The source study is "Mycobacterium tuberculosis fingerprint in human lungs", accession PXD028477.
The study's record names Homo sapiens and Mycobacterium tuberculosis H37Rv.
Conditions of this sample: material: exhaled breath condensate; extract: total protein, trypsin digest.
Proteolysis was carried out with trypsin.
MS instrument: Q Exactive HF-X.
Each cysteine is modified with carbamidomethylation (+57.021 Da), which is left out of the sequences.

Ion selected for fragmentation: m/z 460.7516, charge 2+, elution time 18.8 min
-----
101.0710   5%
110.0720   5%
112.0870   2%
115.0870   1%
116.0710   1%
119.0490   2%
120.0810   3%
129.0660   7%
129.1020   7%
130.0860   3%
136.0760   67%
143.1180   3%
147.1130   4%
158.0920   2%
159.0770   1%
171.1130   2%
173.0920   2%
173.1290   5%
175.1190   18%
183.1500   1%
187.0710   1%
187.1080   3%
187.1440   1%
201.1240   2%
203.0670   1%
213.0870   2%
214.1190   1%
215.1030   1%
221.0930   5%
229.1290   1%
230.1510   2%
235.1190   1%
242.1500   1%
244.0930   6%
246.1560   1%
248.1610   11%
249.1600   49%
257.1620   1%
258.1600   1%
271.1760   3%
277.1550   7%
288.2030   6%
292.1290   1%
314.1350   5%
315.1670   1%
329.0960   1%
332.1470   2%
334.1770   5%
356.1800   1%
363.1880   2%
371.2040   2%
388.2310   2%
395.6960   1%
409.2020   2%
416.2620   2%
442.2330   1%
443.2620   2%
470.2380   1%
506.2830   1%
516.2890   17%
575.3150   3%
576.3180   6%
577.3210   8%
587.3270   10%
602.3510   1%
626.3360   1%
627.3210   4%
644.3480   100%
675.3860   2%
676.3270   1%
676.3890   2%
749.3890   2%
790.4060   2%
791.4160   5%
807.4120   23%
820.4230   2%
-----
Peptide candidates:
- LYGAGANVR	0.99
Modified residues: none
Formula: C40H65N13O12
Calculated mass: 919.4876 Da
Mass error: +1.2 ppm
Intensity explained: 69%
Backbone bonds with an ion: 6 of 8
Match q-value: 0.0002
Protein: dTDP-glucose 4,6-dehydratase (rmlB, P9WN65)
Location: 203-211
Order not shown by the fragments: G5-A6, N7-V8
Ions assigned: y1 at 175.1190, y3 at 388.2310, y5 at 516.2890, y6 at 587.3270, y7 at 644.3480, y8 at 807.4120, b2 at 277.1550, b3 at 334.1770, y1-17 at 158.0920, y2-17 at 257.1620, y3-17 at 371.2040, y7-17 at 627.3210, y8-17^2+ at 395.6960, a2 at 249.1600, int. GA-28 at 101.0710, int. GA at 129.0660, int. NV at 214.1190, int. YG at 221.0930, int. YGA at 292.1290, imm R-17 at 112.0870, imm Y at 136.0760